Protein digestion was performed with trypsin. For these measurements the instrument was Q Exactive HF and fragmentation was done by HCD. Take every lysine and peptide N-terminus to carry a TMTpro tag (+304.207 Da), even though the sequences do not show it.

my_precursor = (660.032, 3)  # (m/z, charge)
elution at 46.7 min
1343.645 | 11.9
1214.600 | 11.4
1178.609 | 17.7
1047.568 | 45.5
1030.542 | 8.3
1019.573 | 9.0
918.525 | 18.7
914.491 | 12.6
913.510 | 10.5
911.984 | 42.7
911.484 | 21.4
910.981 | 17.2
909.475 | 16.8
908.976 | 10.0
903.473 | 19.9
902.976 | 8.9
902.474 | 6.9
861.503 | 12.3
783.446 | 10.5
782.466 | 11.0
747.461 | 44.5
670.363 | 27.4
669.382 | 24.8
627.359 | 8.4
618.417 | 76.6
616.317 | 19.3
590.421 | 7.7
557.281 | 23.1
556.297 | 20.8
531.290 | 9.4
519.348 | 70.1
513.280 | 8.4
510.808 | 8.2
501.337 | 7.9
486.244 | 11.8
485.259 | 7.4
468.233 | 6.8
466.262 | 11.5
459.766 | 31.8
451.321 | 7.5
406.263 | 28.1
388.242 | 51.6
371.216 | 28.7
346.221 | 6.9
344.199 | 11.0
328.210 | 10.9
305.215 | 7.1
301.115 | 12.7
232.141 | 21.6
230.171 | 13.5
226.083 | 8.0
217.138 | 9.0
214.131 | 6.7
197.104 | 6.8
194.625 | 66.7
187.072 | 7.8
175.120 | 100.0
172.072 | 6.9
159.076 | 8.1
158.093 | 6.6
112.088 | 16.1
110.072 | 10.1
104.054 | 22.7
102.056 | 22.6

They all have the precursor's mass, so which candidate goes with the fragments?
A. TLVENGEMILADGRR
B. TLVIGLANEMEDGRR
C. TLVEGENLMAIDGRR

Choose A, TLVENGEMILADGRR. b and y ions matched: 14 for A, 7 for B and 12 for C.

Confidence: 99%
Assignments: 175.120 (y1), 618.417 (b3), 519.348 (b2), 194.625 (y3²⁺), 388.242 (y3), 1047.568 (b7), 747.461 (b4), 371.216 (y3-NH3), 406.263 (b1), 670.363 (y6-NH3), 669.382 (y6-H2O), 557.281 (y5-NH3), 104.054 (imm. M), 102.056 (imm. E), 556.297 (y5-H2O), 616.317 (y11²⁺), 918.525 (b6), 1178.609 (b8), 112.088 (imm. R-NH3), 301.115 (int(ENG)), 914.491 (y8-NH3), 861.503 (b5), 1343.645 (y12-NH3), 486.244 (y4-NH3), 466.262 (y8²⁺), 1214.600 (y11-NH3), 344.199 (y6²⁺), 782.466 (y7-H2O), 913.510 (y8-H2O), 783.446 (y7-NH3), 1019.573 (a7), 1030.542 (b7-NH3), 159.076 (int(GE-CO)), 501.337 (b2-H2O), 187.072 (int(GE)), 590.421 (a3), 485.259 (y4-H2O), 305.215 (cleaved tag), 172.072 (int(NG)), 214.131 (int(GR)), 158.093 (y1-NH3)